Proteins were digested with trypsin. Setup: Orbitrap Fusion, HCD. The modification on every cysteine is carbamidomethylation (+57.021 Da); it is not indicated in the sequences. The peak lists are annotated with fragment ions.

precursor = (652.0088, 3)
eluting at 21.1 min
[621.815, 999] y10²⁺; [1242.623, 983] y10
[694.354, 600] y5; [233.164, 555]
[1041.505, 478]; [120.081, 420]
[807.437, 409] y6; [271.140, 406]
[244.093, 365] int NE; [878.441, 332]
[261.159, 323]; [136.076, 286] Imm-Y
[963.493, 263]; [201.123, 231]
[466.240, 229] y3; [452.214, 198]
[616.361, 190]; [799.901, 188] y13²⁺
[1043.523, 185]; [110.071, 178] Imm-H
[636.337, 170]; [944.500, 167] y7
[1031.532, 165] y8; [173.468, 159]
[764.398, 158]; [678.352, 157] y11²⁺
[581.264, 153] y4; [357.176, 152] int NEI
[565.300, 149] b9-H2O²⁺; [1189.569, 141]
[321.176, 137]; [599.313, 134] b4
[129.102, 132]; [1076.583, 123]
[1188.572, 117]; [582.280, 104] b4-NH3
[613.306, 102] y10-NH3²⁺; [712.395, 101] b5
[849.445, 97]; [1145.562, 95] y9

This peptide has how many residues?
The peptide is 15 residues long.

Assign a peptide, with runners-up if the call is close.
LK[GG]NEIPNSHILDQYR
Chance of being right: 99%

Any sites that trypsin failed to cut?
No.

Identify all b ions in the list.
b4 and b5.

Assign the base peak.
The signal at m/z 621.815 is annotated y10²⁺: the last 10 residues (PNSHILDQYR), charge 2+.

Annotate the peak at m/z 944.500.
At m/z 944.500 the ion is y7, which denotes the last 7 residues (HILDQYR), charge 1+.